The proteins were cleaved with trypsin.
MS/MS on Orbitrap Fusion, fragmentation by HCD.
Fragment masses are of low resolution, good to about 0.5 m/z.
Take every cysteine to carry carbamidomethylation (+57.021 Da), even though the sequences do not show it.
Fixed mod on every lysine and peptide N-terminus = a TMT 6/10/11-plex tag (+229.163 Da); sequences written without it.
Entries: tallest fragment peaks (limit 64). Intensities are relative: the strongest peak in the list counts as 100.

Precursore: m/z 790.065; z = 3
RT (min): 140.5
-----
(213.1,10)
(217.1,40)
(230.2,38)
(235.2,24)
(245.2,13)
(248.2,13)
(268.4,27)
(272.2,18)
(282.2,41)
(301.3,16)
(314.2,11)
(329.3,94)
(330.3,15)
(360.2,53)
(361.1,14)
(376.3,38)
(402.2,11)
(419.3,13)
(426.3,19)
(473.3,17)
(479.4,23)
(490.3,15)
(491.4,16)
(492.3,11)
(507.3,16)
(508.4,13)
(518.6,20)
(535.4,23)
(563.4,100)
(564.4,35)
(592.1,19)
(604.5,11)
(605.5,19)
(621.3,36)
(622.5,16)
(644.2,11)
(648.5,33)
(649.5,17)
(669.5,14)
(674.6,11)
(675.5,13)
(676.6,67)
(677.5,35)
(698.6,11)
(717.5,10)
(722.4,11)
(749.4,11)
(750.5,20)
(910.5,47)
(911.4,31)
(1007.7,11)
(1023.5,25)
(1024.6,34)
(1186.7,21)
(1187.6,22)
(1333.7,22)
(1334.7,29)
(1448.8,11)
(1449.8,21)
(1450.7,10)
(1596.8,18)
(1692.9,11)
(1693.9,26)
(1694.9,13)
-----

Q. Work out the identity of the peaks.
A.
272.2  y2
282.2  b3^2+
301.3  a1
329.3  b1
402.2  y3-17
419.3  y3
426.3  b2
473.3  y4-17
490.3  y4
518.6  b7^2+
535.4  a3
563.4  b3
564.4  b3 iso1
592.1  b8^2+
621.3  y5
622.5  y5 iso1
648.5  y15^3+ or a4
676.6  b4
677.5  b4 iso1
750.5  y6
910.5  y7
911.4  y7 iso1
1007.7  a7
1023.5  y8
1186.7  y9
1333.7  y10
1448.8  y11
1692.9  y13

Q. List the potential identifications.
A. VPHIPFDFYLCEMAFPR
Est. probability: 99%
Other possibilities: none in contention

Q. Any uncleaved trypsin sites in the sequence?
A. It has none.

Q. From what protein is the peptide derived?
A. Interleukin enhancer-binding factor 2 (ILF2, Q12905), residues 27 to 43.

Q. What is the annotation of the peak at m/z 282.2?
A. m/z 282.2 is assigned as b3^2+, that is, the first 3 residues (VPH), charge 2+.

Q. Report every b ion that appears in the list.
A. b1, b2, b3, b4, b7 and b8.